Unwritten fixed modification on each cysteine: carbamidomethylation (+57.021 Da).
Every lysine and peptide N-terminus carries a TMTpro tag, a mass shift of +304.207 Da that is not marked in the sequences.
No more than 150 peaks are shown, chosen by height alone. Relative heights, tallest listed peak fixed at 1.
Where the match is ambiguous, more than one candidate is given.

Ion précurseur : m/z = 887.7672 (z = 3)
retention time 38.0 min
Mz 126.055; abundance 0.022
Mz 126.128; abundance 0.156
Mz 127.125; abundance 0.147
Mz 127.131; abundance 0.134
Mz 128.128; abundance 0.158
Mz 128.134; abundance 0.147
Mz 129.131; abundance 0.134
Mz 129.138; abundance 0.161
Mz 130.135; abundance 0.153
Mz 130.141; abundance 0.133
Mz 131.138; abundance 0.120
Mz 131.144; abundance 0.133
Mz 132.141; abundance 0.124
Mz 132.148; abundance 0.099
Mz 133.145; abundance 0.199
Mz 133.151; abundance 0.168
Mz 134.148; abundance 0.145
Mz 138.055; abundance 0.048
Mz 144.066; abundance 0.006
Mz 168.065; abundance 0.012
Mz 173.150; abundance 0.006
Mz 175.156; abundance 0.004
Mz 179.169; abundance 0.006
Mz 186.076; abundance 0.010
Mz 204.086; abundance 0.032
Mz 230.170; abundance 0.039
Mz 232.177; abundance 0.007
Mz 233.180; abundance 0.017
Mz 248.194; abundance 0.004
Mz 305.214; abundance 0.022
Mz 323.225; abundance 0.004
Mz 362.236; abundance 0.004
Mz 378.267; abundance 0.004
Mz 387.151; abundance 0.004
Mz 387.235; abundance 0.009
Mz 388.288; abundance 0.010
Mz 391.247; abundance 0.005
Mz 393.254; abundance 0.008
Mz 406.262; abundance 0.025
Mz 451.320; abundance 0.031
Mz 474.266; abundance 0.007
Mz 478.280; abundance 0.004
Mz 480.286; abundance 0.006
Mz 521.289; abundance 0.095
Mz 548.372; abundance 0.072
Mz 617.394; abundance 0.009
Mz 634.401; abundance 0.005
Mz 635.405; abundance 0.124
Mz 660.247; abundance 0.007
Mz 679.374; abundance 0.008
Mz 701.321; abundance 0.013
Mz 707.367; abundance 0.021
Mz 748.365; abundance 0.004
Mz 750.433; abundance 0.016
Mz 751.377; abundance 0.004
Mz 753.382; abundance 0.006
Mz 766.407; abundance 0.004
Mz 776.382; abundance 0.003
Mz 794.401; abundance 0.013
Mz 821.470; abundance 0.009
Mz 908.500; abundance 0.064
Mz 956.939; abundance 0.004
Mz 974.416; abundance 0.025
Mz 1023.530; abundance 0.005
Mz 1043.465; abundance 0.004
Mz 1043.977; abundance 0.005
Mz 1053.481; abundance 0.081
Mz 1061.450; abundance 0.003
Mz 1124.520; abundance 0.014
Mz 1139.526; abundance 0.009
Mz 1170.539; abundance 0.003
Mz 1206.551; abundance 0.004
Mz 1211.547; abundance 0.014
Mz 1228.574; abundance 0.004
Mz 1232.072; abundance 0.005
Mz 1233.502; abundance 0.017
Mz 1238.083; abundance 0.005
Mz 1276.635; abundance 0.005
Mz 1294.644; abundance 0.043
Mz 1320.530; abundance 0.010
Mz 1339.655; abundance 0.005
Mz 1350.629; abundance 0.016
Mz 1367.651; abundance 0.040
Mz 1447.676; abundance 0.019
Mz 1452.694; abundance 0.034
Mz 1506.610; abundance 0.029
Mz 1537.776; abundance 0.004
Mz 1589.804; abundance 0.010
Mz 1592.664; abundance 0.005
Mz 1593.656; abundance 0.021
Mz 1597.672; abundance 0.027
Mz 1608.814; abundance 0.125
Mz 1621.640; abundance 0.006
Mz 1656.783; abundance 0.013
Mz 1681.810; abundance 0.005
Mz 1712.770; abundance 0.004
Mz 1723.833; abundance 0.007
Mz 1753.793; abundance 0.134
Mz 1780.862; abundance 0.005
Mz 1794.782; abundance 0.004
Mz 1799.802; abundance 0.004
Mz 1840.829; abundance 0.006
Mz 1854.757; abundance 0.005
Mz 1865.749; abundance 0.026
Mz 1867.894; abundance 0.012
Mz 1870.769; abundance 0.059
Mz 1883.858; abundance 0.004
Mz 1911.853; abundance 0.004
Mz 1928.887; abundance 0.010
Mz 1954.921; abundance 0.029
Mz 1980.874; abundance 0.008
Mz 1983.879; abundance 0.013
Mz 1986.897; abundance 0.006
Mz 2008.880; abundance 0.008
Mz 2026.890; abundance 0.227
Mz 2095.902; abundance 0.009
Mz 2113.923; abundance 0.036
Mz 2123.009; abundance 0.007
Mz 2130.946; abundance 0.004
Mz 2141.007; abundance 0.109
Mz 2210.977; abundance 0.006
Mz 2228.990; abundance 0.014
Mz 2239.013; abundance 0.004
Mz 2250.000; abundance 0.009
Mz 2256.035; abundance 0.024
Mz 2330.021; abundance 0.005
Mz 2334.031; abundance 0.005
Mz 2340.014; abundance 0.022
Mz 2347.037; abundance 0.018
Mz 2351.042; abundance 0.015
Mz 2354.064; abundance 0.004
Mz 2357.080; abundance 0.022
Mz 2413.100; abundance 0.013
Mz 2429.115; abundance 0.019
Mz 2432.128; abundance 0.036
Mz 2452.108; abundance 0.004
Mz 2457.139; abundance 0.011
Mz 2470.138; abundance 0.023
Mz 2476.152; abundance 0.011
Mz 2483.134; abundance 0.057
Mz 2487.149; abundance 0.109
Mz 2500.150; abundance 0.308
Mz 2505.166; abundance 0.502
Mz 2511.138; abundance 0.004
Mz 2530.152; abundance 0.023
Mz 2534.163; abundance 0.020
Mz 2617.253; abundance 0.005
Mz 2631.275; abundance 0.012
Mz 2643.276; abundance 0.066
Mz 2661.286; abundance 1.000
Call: TDWSSGDASRPSSDSADSPK
Estimated confidence: 99%
Other contenders: none found
Elemental formula: C98[13C]14H175N27[15N]4O43; Explained intensity: 70%; Backbone bonds with an ion: 17 of 19; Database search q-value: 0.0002; Source protein: Rho guanine nucleotide exchange factor 12 (Arhgef12, Q5BMA6); Residues: 292-311; Organism: Rattus norvegicus; Observed mass: 2660.280 Da; Residues the ladder does not order: P11-S13
Ion assignments: reporter ion = 126.13, reporter ion = 127.13, reporter ion = 127.13, reporter ion = 128.13, reporter ion = 128.13, reporter ion = 129.13, reporter ion = 129.14, reporter ion = 130.14, reporter ion = 130.14, reporter ion = 131.14, reporter ion = 131.14, reporter ion = 132.14, reporter ion = 132.15, reporter ion = 133.15, reporter ion = 133.15, reporter ion = 134.15, tag ion = 305.21, a1 = 378.27, int(PSSD) = 387.15, b1 = 406.26, y1 = 451.32, b2 = 521.29, y2 = 548.37, y3-H2O = 617.39, y3 = 635.41, a3 = 679.37, b3 = 707.37, y4 = 750.43, a4 = 766.41, b4 = 794.40, y5 = 821.47, y6 = 908.50, y7 = 1023.53, b7 = 1053.48, b8 = 1124.52, b9 = 1211.55, y10-H2O = 1276.64, y10 = 1294.64, a10 = 1339.66, b10-NH3 = 1350.63, b10 = 1367.65, b11-NH3 = 1447.68, y12 = 1537.78, y13 = 1608.81, y14 = 1723.83, b14 = 1753.79, y15 = 1780.86, b15 = 1840.83, y16 = 1867.89, a16 = 1883.86, b16 = 1911.85, y17 = 1954.92, b17-H2O = 2008.88, b17 = 2026.89, b18-H2O = 2095.90, b18 = 2113.92, y18-H2O = 2123.01, y18 = 2141.01, b19 = 2210.98, y19-NH3 = 2239.01, y19 = 2256.04, precursor = 2661.29

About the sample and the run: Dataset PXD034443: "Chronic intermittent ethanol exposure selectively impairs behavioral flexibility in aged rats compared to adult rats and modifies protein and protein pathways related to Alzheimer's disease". Sample from Rattus norvegicus. Protein cleavage by trypsin. Which instrument? Q Exactive HF.